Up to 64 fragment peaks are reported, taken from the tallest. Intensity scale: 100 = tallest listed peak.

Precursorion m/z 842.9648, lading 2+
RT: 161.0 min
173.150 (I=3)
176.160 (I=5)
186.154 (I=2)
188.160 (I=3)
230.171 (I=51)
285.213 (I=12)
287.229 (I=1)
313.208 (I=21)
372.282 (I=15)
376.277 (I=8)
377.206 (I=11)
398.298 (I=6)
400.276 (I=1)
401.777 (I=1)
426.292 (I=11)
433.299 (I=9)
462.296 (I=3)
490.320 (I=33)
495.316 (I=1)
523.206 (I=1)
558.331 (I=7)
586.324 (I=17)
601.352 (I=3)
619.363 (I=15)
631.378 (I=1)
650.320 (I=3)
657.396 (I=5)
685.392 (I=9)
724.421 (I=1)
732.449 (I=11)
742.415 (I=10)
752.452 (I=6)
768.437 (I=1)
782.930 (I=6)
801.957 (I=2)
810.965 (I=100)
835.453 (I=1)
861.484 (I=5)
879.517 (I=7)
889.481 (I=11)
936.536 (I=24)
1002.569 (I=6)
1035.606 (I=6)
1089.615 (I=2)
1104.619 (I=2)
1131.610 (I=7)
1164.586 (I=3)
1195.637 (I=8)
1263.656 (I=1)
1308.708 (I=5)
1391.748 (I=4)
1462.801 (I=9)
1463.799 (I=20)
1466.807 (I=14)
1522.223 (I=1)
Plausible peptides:
1) [TMT6plex]-M[Oxidation]IC[Carbamidomethyl]VGFLEGGK[TMT6plex] [99%]
PTMs: a TMT 6/10/11-plex tag on the N-terminus, oxidation on M1, carbamidomethylation on C3 and a TMT 6/10/11-plex tag on K11
Calculated monoisotopic mass: 1683.9094 Da
Bond coverage: 10 of 10
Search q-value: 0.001
Measured neutral mass: 1683.915 Da
Termini: one end was not made by the enzyme
Residues whose order the peaks leave open: none
Matched peaks: 376.277 -> y1 +K[TMT6plex], 433.299 -> y2 +G, 490.320 -> y3 +G, 619.363 -> y4 +E, 732.449 -> y5 +L, 879.517 -> y6 +F, 936.536 -> y7 +G, 1035.606 -> y8 +V, 1195.637 -> y9 +C[Carbamidomethyl], 377.206 -> b1 +[TMT6plex]-M[Oxidation], 650.320 -> b3 +IC[Carbamidomethyl], 601.352 -> y4-H2O, 426.292 -> b2-CH4SO, 586.324 -> b3-CH4SO, 685.392 -> b4-CH4SO, 742.415 -> b5-CH4SO, 889.481 -> b6-CH4SO, 1002.569 -> b7-CH4SO, 1131.610 -> b8-CH4SO, 462.296 -> a2, 810.965 -> p-CH4SO(2+), 230.171 -> whole tag

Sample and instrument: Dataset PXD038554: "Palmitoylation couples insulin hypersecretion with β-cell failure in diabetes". Organism of origin: Mus musculus. Recorded for this sample: material: pancreatic islets; extract: acyl-RAC palmitoylated protein enrichment. Proteolysis: trypsin. Mass spectrometer: Q Exactive HF.